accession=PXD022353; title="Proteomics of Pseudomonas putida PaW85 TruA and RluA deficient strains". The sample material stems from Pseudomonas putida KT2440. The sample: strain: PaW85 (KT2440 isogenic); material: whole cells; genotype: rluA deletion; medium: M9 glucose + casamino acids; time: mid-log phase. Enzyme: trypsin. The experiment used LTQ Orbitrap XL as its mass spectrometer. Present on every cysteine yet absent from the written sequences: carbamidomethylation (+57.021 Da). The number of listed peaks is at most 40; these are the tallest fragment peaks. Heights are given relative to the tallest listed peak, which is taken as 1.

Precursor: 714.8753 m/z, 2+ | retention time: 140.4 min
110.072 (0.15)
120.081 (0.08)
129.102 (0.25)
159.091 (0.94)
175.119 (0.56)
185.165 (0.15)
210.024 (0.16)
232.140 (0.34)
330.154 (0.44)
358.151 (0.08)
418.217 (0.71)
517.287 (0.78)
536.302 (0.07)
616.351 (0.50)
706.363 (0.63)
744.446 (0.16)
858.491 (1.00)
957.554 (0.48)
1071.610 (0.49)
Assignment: GGGWNVNKVVWGR - 99%
PTMs: none | Precursor mass error: -4.3 ppm | Backbone bonds with an ion: 9 of 12 | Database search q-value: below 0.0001 | Protein match: Pyruvate dehydrogenase E1 component (aceE, Q88QZ5) | Protein positions: 279-291 | Organism: Pseudomonas putida | Observed mass: 1427.736 Da | Order not fixed by the main ion series: G1-W4
Explained peaks: Imm-W (159.091), y1 (175.119), y2 (232.140), a4 (330.154), b4 (358.151), y3 (418.217), y4 (517.287), y9²⁺ (536.302), y5 (616.351), prec-NH3²⁺ (706.363), y6 (744.446), y7 (858.491), y8 (957.554), y9 (1071.610)